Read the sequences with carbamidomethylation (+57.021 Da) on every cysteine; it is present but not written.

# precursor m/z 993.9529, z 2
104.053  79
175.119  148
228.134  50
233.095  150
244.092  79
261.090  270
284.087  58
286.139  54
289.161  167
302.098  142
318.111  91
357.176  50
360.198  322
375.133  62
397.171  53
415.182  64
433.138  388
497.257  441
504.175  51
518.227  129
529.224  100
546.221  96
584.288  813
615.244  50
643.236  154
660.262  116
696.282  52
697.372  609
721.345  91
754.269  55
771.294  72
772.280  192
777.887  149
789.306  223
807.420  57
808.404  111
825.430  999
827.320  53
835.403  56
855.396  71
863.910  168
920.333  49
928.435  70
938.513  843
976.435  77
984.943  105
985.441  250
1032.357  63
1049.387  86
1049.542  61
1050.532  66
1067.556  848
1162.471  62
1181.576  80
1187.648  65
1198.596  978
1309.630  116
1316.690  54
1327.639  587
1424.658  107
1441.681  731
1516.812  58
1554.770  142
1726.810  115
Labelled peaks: M immonium 104.053, y1 175.119, int(LN) 228.134, a2 233.095, int(NE) 244.092, b2 261.090, int(EGD-H2O) 284.087, int(GDL) 286.139, y2 289.161, int(EGD) 302.098, b3 318.111, int(LNE) 357.176, y3 360.198, int(NEM) 375.133, int(EGDL) 415.182, b4 433.138, y4 497.257, int(NEME) 504.175, a5 518.227, b5 546.221, y5 584.288, b6-NH3 643.236, b6 660.262, y6 697.372, y12++ 721.345, b7-H2O 771.294, b7-NH3 772.280, y13++ 777.887, b7 789.306, y7-H2O 807.420, y7-NH3 808.404, y7 825.430, y14++ 835.403, y15-NH3++ 855.396, y15++ 863.910, y16++ 928.435, y8 938.513, precursor-H2O++ 984.943, precursor-NH3++ 985.441, b9-NH3 1032.357, b9 1049.387, y9-H2O 1049.542, y9-NH3 1050.532, y9 1067.556, b10 1162.471, y10-NH3 1181.576, y10 1198.596, y11-H2O 1309.630, y11 1327.639, y12-NH3 1424.658, y12 1441.681, y13 1554.770, y15 1726.810
Suggested sequence: MEGDLNEMEIQLSHANR - 99%
Mods: none
Precursor error: -1.1 ppm
Matched intensity: 95%
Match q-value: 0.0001
Measured neutral mass: 1985.891 Da

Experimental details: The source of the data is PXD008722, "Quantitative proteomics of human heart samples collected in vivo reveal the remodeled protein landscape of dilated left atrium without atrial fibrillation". The sample material stems from Homo sapiens. The sample: material: right atrium biopsy; clinical group: mitral valve regurgitation; fraction: 12. Protein cleavage by trypsin. Instrument and fragmentation method: Q Exactive, HCD.